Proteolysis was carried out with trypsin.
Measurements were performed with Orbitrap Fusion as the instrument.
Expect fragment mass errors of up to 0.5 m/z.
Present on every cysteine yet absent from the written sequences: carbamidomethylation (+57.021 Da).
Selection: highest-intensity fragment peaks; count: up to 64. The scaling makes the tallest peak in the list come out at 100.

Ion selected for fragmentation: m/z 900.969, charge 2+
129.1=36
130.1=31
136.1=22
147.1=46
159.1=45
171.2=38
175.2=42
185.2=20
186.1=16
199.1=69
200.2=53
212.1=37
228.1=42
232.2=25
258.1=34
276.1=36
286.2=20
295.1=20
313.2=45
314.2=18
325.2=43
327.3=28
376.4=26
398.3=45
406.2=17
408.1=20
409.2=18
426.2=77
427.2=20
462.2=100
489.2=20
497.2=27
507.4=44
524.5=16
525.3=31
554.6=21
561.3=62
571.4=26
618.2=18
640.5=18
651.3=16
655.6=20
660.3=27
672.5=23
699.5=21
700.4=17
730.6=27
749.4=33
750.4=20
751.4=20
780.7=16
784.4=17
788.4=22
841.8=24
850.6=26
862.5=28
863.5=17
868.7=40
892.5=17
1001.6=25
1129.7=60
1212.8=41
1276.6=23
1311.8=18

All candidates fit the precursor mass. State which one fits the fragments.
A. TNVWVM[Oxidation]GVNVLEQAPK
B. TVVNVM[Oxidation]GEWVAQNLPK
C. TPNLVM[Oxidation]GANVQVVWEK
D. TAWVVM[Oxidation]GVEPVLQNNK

C
b and y ions matched to peaks: 4 for A, 5 for B, 15 for C and 3 for D.

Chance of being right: 0.99
Fragment assignments: 147.1 y1, 276.1 y2, 462.2 y3, 561.3 y4, 660.3 y5, 788.4 y6, 1001.6 y8, 1129.7 y10, 1276.6 y11, 850.6 y15 2+, 199.1 b2, 313.2 b3, 426.2 b4, 525.3 b5, 672.5 b6, 129.1 y1-H2O, 258.1 y2-H2O, 295.1 b3-H2O, 507.4 b5-H2O, 171.2 a2, 398.3 a4, 497.2 a5, 1311.8 a13, 159.1 imm(W), 427.2 b4 isotope